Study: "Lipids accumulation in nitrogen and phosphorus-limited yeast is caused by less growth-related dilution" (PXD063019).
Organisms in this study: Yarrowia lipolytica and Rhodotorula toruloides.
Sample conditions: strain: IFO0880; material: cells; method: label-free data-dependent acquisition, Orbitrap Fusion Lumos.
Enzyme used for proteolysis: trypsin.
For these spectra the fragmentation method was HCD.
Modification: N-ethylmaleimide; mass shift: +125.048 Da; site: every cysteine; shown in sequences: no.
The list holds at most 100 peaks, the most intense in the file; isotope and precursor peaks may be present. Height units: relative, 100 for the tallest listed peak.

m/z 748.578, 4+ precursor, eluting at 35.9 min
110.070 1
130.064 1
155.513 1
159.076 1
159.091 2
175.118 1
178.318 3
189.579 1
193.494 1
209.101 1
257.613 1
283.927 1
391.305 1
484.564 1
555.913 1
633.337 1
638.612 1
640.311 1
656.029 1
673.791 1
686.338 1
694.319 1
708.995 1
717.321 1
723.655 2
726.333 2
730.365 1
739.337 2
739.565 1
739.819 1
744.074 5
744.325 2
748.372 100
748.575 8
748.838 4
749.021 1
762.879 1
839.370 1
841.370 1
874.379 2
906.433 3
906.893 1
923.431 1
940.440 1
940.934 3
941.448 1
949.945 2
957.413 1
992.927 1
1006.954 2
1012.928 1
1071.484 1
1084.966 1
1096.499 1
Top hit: EAVAHADEPSATMDDHFAEAQQHQAER, probability 0.90
Modifications: none; Formula: C123H183N39O47S; Theoretical neutral mass: 2990.2849 Da; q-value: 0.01; Organism: Rhodotorula toruloides; Measured neutral mass: 2990.283 Da; Order not shown by the fragments: E1-V3, H5-D7, P9-S10, H16-A18, A20-Q22, H23-E26
Peak annotations: {"748.575": "parent++++", "744.074": "parent-H2O++++", "874.379": "y23+++", "726.333": "y12++", "723.655": "y19+++", "744.325": "parent-NH3++++", "175.118": "y1", "841.370": "y14++", "110.070": "imm(H)", "640.311": "y5", "906.893": "y15++", "673.791": "y24++++", "159.076": "int(SA)", "1084.966": "y19++", "484.564": "y12+++", "957.413": "y16++", "638.612": "y16+++", "1012.928": "b19++", "1096.499": "y9", "992.927": "y17++", "694.319": "b7"}